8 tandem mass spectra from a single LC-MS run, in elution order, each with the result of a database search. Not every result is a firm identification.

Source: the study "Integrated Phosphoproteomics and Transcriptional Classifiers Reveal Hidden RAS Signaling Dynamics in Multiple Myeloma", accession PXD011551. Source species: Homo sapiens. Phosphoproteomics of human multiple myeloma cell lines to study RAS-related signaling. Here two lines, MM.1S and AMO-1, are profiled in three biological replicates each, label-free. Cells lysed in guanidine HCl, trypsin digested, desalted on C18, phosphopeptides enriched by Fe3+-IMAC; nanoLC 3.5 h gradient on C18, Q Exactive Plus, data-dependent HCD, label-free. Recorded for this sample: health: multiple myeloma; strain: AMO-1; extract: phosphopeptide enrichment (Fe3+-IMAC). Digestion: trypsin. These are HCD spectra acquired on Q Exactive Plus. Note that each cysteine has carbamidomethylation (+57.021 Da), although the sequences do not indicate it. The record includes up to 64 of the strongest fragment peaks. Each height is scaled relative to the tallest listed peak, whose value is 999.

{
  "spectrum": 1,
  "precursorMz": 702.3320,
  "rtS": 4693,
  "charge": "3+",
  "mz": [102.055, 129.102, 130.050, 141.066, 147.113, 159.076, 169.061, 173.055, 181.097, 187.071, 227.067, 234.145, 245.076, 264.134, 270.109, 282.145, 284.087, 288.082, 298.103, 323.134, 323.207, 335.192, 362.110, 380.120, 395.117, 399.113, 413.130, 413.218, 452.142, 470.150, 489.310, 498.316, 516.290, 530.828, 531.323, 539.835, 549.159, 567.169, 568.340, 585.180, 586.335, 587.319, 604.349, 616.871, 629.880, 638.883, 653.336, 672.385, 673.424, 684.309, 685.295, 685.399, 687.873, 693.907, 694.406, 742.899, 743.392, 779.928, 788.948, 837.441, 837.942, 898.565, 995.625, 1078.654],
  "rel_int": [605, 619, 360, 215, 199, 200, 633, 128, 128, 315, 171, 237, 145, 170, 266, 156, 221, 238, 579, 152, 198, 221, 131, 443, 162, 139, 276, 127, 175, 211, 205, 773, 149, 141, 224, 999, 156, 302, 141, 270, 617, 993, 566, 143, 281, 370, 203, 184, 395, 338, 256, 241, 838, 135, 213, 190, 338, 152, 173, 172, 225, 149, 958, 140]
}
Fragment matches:
m/z 147.113: y1 +K
m/z 234.145: y2 +S
m/z 335.192: y3 +T
m/z 673.424: y6 +PLK
m/z 898.565: y8 +PK
m/z 995.625: y9 +P
m/z 498.316: y9++
m/z 687.873: y12++ +PTT[+79.9663]
m/z 187.071: b2 +EG
m/z 129.102: y1-H2O
m/z 489.310: y9-H2O++
m/z 1078.654: y10-H3PO4
m/z 539.835: y10-H3PO4++
m/z 638.883: y12-H3PO4++
m/z 742.899: y13-H2O++
m/z 743.392: y13-NH3++
m/z 169.061: b2-H2O
m/z 298.103: b3-H2O
m/z 413.130: b4-H2O
m/z 470.150: b5-H2O
m/z 585.180: b6-H2O
m/z 102.055: a1
m/z 159.076: a2
m/z 173.055: int DG
m/z 227.067: int ED-H2O
m/z 245.076: int ED
m/z 288.082: int DGD
m/z 323.207: int PPK
m/z 362.110: int PTT[+79.9663]-H2O
m/z 380.120: int PTT[+79.9663]
Proposed peptide: EGEDGDQPTT[+79.9663]PPKPLKTSK
ID confidence: confident, 98%
Not ruled out: -

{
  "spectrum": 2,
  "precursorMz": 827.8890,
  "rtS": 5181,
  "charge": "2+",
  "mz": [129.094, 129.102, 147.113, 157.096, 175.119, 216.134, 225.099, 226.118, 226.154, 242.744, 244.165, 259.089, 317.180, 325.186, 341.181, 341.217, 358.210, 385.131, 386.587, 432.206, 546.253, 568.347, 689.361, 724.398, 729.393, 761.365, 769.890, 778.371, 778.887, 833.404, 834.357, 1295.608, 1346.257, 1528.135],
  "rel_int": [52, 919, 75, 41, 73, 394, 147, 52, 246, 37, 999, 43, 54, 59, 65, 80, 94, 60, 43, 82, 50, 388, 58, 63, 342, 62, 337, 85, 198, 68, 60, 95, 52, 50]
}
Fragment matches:
m/z 147.113: y1 +K
m/z 244.165: y2 +P
m/z 358.210: y3 +N
m/z 568.347: y5 +PL
m/z 216.134: b2 +SK
m/z 317.180: b3 +T
m/z 432.206: b4 +D
m/z 546.253: b5 +N
m/z 833.404: b8 +SSL
m/z 129.102: y1-H2O
m/z 226.154: y2-H2O
m/z 341.181: y3-NH3
m/z 724.398: y7-H3PO4
m/z 778.887: parent-H3PO4++
m/z 325.186: int PLN
Proposed peptide: SKTDNSSLSS[+79.9663]PLNPK
ID confidence: leaning, 80%
Not ruled out: SKTDNSSLS[+79.9663]SPLNPK, doubtful, 15%

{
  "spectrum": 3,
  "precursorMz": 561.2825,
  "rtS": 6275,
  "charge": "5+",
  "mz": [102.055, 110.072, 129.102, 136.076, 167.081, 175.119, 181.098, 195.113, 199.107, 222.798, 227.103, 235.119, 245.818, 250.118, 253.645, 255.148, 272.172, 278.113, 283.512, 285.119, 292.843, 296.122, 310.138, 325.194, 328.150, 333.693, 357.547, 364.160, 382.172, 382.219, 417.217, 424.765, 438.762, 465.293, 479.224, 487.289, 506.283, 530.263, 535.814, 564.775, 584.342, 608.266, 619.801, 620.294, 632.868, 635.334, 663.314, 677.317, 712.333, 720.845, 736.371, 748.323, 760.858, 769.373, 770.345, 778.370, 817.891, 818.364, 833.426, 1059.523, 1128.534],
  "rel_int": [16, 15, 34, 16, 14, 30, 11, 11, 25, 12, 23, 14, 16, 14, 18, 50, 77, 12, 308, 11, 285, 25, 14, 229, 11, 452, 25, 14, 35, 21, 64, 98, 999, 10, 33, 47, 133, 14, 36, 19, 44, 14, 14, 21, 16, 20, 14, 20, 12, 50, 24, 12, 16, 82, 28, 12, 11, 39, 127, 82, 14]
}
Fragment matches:
m/z 175.119: y1 +R
m/z 272.172: y2 +P
m/z 506.283: y4 +PH
m/z 253.645: y4++
m/z 736.371: y6 +TE
m/z 833.426: y7 +P
m/z 417.217: y7++
m/z 1059.523: y9 +PE
m/z 530.263: y9++
m/z 818.364: y14++
m/z 333.693: b6++
m/z 222.798: b6+++
m/z 382.219: b7++ +P
m/z 255.148: b7+++
m/z 438.762: b8++ +L
m/z 292.843: b8+++
m/z 487.289: b9++ +P
m/z 325.194: b9+++
m/z 535.814: b10++ +P
m/z 357.547: b10+++
m/z 584.342: b11++ +P
m/z 632.868: b12++ +P
m/z 1128.534: y10-H3PO4
m/z 564.775: y10-H3PO4++
m/z 720.845: y13-H3PO4++
m/z 769.373: y14-H3PO4++
m/z 817.891: y15-H3PO4++
m/z 181.098: int PT-H2O
m/z 195.113: int PP
m/z 199.107: int PT
m/z 227.103: int PE
m/z 235.119: int PH
m/z 310.138: int EPT-H2O
m/z 328.150: int EPT
m/z 364.160: int EPH
m/z 102.055: immonium E
m/z 110.072: immonium H
Proposed peptide: RRPGAQPLPPPPPSQS[+79.9663]PEPTEPHPR
ID confidence: confident, 98%
Not ruled out: -

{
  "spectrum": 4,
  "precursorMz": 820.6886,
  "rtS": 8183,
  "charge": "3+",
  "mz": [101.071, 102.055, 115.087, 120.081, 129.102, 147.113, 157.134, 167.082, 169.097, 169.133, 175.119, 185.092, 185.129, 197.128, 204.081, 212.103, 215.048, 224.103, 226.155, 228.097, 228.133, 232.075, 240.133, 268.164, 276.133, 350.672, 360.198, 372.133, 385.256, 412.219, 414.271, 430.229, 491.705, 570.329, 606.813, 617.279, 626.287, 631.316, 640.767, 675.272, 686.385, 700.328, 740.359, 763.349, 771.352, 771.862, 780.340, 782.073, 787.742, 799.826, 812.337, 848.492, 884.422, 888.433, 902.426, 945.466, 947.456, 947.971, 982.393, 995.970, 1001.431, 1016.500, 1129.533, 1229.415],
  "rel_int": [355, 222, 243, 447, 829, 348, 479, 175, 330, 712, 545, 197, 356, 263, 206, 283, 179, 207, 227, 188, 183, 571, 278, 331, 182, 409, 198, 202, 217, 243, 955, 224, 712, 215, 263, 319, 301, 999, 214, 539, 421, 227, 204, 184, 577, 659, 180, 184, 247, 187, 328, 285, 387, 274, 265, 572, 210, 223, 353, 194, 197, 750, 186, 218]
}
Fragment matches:
m/z 175.119: y1 +R
m/z 360.198: y3 +GQ
m/z 631.316: y6 +PSS
m/z 982.393: y9 +PSS[+79.9663]
m/z 491.705: y9++
m/z 640.767: y13++
m/z 185.129: b2 +AL
m/z 430.229: b5 +SSA
m/z 700.328: y7-H3PO4
m/z 350.672: y7-H3PO4++
m/z 884.422: y9-H3PO4
m/z 675.272: y14-H3PO4++
m/z 412.219: b5-H2O
m/z 157.134: a2
m/z 212.103: int PGG
m/z 101.071: immonium Q
Proposed peptide: ALSSAVQASPTS[+79.9663]PGGSPSS[+79.9663]PSSGQR
ID confidence: tentative, 55%
Not ruled out: ALSSAVQAS[+79.9663]PTSPGGSPSS[+79.9663]PSSGQR, doubtful, 25%

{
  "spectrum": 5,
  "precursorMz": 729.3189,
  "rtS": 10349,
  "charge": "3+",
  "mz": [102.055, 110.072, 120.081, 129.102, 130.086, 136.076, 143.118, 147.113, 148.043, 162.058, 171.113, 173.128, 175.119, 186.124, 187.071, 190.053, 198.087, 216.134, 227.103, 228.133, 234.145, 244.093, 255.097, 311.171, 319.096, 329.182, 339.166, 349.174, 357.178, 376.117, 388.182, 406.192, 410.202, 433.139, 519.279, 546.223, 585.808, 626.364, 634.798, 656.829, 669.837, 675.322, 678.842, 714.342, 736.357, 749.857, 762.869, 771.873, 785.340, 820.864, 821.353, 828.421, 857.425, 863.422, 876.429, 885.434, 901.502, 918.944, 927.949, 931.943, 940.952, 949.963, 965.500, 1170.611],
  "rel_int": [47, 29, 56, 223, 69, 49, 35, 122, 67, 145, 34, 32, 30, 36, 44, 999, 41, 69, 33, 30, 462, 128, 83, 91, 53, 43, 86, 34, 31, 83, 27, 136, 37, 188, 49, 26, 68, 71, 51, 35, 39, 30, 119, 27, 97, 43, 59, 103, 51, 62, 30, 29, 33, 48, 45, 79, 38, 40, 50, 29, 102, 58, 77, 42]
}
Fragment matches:
m/z 147.113: y1 +K
m/z 234.145: y2 +S
m/z 349.174: y3 +D
m/z 406.192: y4 +G
m/z 519.279: y5 +L
m/z 634.798: y11++
m/z 785.340: y14++ +DGE
m/z 820.864: y15++ +A
m/z 190.053: b1 +[+42.0106]-M[+15.9949]
m/z 319.096: b2 +E
m/z 376.117: b3 +G
m/z 433.139: b4 +G
m/z 546.223: b5 +L
m/z 129.102: y1-H2O
m/z 130.086: y1-NH3
m/z 216.134: y2-H2O
m/z 388.182: y4-H2O
m/z 1170.611: y11-H3PO4
m/z 585.808: y11-H3PO4++
m/z 678.842: y13-H3PO4++
m/z 736.357: y14-H3PO4++
m/z 771.873: y15-H3PO4++
m/z 828.421: y16-H3PO4++
m/z 885.434: y18-H3PO4++
m/z 949.963: y19-H3PO4++
m/z 255.097: b2-CH4SO
m/z 162.058: a1
m/z 143.118: int GL-CO
m/z 171.113: int GL
m/z 187.071: int EG
m/z 227.103: int EP
m/z 228.133: int GGL
m/z 244.093: int EGG
m/z 357.178: int EGGL
m/z 102.055: immonium E
Proposed peptide: [+42.0106]-M[+15.9949]EGGLADGEPDRTS[+79.9663]LLGDSK
ID confidence: leaning, 70%
Not ruled out: [+42.0106]-M[+15.9949]EGGLADGEPDRT[+79.9663]SLLGDSK, doubtful, 30%

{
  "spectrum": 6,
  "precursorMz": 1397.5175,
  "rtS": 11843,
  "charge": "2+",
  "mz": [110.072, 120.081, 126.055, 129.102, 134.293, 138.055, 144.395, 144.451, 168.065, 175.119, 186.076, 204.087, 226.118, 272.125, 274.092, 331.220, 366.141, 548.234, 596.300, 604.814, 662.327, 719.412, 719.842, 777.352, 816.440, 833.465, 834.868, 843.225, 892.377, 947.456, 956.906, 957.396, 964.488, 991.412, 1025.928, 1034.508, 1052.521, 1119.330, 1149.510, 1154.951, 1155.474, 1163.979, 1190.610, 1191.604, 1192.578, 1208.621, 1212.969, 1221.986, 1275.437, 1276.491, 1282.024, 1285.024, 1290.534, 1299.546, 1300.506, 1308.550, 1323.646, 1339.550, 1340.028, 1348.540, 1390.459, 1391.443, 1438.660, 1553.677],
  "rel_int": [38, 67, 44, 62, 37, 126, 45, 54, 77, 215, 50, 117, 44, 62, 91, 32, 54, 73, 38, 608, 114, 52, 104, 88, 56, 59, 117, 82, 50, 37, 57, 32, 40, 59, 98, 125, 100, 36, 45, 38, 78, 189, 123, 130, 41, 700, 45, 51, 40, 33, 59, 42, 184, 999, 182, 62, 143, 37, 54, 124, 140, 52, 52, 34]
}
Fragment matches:
m/z 175.119: y1 +R
m/z 331.220: y2 +R
m/z 719.412: y6
m/z 833.465: y7 +N
m/z 964.488: y8 +M
m/z 1208.621: y10 +PF
m/z 1323.646: y11 +D
m/z 662.327: y11++
m/z 1438.660: y12 +D
m/z 719.842: y12++
m/z 1553.677: y13 +D
m/z 777.352: y13++
m/z 834.868: y14++ +D
m/z 892.377: y15++ +D
m/z 956.906: y16++ +E
m/z 272.125: b3 +GVD
m/z 548.234: b5 +FE
m/z 816.440: y7-NH3
m/z 947.456: y8-NH3
m/z 1190.610: y10-H2O
m/z 1191.604: y10-NH3
m/z 991.412: y17-H3PO4++
m/z 1212.969: y20-H3PO4++
m/z 129.102: a2
m/z 1348.540: parent-H3PO4++
m/z 120.081: immonium F
Proposed peptide: GVDFES[+79.9663]S[+79.9663]EDDDDDPFMNTSSLRR
ID confidence: confident, 99%
Not ruled out: -

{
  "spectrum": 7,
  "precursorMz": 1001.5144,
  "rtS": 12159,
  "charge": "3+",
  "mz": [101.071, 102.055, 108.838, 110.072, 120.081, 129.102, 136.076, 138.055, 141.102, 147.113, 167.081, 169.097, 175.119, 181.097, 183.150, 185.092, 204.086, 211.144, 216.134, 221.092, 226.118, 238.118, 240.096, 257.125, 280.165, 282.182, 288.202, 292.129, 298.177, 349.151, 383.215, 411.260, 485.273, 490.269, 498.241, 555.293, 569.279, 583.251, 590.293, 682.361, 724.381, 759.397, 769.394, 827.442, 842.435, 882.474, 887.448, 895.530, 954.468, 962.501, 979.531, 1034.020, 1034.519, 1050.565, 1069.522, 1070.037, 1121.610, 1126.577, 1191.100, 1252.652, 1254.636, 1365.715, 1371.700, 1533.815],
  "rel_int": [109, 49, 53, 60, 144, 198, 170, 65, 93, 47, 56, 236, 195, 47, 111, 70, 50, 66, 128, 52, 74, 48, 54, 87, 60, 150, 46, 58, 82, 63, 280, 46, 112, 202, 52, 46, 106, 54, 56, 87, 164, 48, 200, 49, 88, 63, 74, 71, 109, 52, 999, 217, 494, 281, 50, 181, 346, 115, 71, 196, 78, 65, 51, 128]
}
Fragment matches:
m/z 175.119: y1 +R
m/z 383.215: y3 +AH
m/z 498.241: y4 +D
m/z 569.279: y5 +A
m/z 682.361: y6 +L
m/z 769.394: y7 +S
m/z 882.474: y8 +L
m/z 979.531: y9 +P
m/z 490.269: y9++
m/z 1050.565: y10 +A
m/z 1121.610: y11 +A
m/z 1252.652: y12 +M
m/z 1365.715: y13 +L
m/z 1533.815: y15 +PA
m/z 216.134: b2 +SK
m/z 583.251: b5 +SLS[+79.9663]
m/z 292.129: b5++
m/z 962.501: y9-NH3
m/z 485.273: b5-H3PO4
m/z 895.530: b9-H3PO4
m/z 141.102: int PA-CO
m/z 167.081: int PS-H2O
m/z 169.097: int PA
m/z 183.150: int PL-CO
m/z 185.092: int PS
m/z 211.144: int PL
m/z 221.092: int GY
m/z 226.118: int QP
m/z 257.125: int QQ
m/z 280.165: int PSL-H2O
m/z 282.182: int PAL
m/z 298.177: int PSL
m/z 349.151: int GYQ
m/z 411.260: int PSLL
m/z 555.293: int PALMAA
m/z 101.071: immonium Q
m/z 110.072: immonium H
m/z 136.076: immonium Y
Proposed peptide: SKSLS[+79.9663]PSLLGYQQPALMAAPLSLADAHR
ID confidence: leaning, 70%
Not ruled out: SKS[+79.9663]LSPSLLGYQQPALMAAPLSLADAHR, doubtful, 25%

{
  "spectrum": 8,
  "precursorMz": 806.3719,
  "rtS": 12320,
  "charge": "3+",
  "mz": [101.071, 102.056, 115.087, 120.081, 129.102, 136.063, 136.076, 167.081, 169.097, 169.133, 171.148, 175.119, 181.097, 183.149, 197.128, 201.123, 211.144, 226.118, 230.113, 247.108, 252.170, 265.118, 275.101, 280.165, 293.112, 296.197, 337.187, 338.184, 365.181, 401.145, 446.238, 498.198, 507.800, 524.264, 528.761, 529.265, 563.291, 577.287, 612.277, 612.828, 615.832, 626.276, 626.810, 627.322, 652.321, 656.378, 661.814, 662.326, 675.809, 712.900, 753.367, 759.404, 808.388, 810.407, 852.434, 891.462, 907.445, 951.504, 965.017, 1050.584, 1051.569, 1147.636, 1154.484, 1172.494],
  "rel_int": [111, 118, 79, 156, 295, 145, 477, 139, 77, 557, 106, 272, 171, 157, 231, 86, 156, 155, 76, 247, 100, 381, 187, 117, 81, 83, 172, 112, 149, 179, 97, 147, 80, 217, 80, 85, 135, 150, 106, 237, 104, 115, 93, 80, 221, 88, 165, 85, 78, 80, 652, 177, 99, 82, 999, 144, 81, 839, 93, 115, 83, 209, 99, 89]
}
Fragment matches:
m/z 175.119: y1 +R
m/z 338.184: y2 +Y
m/z 524.264: y3 +W
m/z 652.321: y4 +Q
m/z 753.367: y5 +T
m/z 852.434: y6 +V
m/z 951.504: y7 +V
m/z 1050.584: y8 +V
m/z 1147.636: y9 +P
m/z 293.112: b2 +EY
m/z 615.832: y10-H3PO4++
m/z 275.101: b2-H2O
m/z 1172.494: b10-H3PO4
m/z 102.056: a1
m/z 265.118: a2
m/z 169.133: int PV-CO
m/z 183.149: int PL-CO
m/z 197.128: int PV
m/z 201.123: int VT
m/z 211.144: int PL
m/z 230.113: int TQ
m/z 296.197: int PVV
m/z 101.071: immonium Q
m/z 136.076: immonium Y
Proposed peptide: EYGS[+79.9663]PLKAYT[+79.9663]PVVVTQWYR
ID confidence: fairly confident, 90%
Not ruled out: -